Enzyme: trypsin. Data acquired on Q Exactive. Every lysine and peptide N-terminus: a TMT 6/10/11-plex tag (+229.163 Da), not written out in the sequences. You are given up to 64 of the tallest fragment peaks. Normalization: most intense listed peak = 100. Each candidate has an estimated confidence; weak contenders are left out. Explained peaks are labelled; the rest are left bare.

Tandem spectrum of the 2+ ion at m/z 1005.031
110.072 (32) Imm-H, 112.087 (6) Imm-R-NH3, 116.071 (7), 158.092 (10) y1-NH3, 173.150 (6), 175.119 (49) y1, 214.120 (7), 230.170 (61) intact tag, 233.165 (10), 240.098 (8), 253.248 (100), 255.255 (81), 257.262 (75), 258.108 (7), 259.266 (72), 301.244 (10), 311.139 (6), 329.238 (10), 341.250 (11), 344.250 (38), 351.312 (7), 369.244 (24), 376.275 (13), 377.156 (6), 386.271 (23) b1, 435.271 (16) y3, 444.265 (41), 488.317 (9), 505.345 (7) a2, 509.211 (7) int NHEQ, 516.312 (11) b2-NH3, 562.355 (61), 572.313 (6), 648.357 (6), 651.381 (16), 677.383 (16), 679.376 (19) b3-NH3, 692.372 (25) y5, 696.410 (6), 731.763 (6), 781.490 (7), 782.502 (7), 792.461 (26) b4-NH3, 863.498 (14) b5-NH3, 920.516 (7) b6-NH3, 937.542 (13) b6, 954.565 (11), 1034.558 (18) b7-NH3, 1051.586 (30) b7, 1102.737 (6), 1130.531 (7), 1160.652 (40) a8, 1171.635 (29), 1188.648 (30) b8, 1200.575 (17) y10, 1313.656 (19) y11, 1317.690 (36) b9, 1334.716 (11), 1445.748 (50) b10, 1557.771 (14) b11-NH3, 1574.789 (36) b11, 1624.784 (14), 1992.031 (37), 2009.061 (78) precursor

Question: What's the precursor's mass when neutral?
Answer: Applying (m/z − 1.00728) × 2 yields 2008.047 Da.

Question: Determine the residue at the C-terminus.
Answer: R (arginine).

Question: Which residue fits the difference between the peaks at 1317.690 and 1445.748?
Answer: The interval measures 128.058 and matches glutamine (Q), residue mass 128.059.

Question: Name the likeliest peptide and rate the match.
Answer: RFYLAGNHEQEFLR [confident]